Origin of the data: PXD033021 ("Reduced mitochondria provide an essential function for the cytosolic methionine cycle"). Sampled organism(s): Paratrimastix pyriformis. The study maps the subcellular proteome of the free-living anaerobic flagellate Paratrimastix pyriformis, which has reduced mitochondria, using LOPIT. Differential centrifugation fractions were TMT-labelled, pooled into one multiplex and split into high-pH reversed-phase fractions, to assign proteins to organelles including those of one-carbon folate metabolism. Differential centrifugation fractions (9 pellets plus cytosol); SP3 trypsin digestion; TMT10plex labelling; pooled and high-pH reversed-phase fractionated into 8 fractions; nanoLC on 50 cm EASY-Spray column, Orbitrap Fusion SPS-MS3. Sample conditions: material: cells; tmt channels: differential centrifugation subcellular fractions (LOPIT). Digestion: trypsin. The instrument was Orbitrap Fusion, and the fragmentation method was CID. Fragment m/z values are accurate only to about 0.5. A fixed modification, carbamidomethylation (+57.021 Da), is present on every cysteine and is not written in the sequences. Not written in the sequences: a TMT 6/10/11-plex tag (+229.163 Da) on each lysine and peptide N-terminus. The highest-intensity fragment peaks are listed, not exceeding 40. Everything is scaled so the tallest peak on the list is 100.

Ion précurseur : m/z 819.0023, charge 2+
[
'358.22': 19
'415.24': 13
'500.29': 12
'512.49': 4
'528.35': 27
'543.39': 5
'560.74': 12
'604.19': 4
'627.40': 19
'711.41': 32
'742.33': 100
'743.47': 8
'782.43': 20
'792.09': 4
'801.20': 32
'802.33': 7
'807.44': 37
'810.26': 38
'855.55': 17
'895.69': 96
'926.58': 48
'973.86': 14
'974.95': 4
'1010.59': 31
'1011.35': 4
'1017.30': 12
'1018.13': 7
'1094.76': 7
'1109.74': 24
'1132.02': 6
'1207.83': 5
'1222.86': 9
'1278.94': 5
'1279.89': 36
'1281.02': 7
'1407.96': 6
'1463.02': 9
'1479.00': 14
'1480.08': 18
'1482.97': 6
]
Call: QGLVDLAPALAALR (confident, 99%)
PTMs: only the fixed ones; Precursor error: +1.6 ppm; Intensity explained: 75%; Backbone bonds with an ion: 11 of 13; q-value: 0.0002
Assigned peaks: b1 at 358.22 | b2 at 415.24 | a3 at 500.29 | b3 at 528.35 | y5 at 543.39 | b4 at 627.40 | y7 at 711.41 | b5 at 742.33 | b5+i at 743.47 | y8 at 782.43 | p-H2O^2 at 810.26 | b6 at 855.55 | y9 at 895.69 | b7 at 926.58 | y10 at 1010.59 | b9 at 1094.76 | y11 at 1109.74 | b10 at 1207.83 | y12 at 1222.86 | b11 at 1278.94 | y13 at 1279.89 | y13+i at 1281.02 | b13 at 1463.02